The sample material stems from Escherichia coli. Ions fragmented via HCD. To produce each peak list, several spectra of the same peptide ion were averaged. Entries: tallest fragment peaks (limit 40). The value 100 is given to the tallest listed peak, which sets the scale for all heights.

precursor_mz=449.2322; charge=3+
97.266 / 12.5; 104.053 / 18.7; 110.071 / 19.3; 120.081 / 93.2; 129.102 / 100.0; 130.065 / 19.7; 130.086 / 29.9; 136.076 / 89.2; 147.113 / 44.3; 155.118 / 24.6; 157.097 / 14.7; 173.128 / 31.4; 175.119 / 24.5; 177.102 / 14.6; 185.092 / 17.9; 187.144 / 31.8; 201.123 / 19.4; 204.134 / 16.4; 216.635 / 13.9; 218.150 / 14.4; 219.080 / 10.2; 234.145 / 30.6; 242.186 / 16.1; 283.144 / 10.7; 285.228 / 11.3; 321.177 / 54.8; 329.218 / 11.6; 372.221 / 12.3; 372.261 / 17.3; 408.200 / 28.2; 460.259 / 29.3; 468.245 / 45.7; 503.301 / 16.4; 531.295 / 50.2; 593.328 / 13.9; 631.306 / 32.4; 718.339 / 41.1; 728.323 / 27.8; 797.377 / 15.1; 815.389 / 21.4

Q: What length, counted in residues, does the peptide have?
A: Number of residues: 12.

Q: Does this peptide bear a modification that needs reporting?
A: No, none.

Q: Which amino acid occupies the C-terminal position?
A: K = lysine.

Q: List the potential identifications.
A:
1) KLSMAPSYFSSK, 99%

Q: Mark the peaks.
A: {"129.10": "y1-H2O", "120.08": "imm(F)", "136.08": "imm(Y)", "321.18": "y3", "531.30": "b5", "468.25": "y4", "147.11": "y1", "718.34": "y6", "631.31": "y5", "173.13": "internal LS-CO", "234.15": "y2", "130.09": "y1-NH3", "460.26": "b4", "408.20": "y7(2+)", "815.39": "y7", "201.12": "internal LS", "104.05": "imm(M)", "185.09": "internal PS", "503.30": "a5", "242.19": "b2", "797.38": "y7-H2O", "157.10": "internal PS-CO", "329.22": "b3", "219.08": "internal SM"}

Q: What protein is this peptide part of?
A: ADP compounds hydrolase NudE (nudE, P45799), residues 112 to 123.

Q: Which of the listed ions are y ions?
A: y1, y2, y3, y4, y5, y6 and y7.

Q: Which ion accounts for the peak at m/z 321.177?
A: m/z 321.177 represents y3, namely the last 3 residues (SSK), charge 1+.